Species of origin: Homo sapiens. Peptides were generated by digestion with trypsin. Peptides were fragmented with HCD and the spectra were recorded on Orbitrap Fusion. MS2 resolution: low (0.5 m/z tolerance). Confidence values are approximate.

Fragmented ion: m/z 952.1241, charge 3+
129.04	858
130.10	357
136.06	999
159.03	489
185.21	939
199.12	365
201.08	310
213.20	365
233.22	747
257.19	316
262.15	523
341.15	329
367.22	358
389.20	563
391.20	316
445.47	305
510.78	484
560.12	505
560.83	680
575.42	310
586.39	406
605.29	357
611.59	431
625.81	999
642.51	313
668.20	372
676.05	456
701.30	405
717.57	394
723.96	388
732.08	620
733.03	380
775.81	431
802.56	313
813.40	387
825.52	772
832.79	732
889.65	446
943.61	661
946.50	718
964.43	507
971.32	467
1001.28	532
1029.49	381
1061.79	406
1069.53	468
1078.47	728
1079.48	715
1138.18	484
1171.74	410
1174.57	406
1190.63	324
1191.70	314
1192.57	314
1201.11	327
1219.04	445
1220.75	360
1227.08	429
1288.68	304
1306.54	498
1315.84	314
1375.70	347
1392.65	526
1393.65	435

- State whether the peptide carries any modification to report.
  No reportable modification.

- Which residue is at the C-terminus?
  Arginine (R).

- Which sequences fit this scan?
  WGDWRPHLAMVLSNLNNNMDVESR
P(correct): 99%

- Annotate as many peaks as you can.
  159.03 = W immonium, 262.15 = y2, 391.20 = y3, 605.29 = y5, 625.81 = b10++, 701.30 = b5, 732.08 = b12++, 775.81 = b13++, 832.79 = b14++ or y21+++, 964.43 = y8, 1029.49 = y18++, 1078.47 = y9, 1306.54 = y22++, 1392.65 = y12, 1393.65 = y12 isotope

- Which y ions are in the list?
  y2, y3, y5, y8, y9, y12, y18 and y22.

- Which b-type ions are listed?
  b5, b10, b12 and b13.

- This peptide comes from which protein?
  Protein transport protein Sec16A (SEC16A, O15027), residues 1698 to 1721.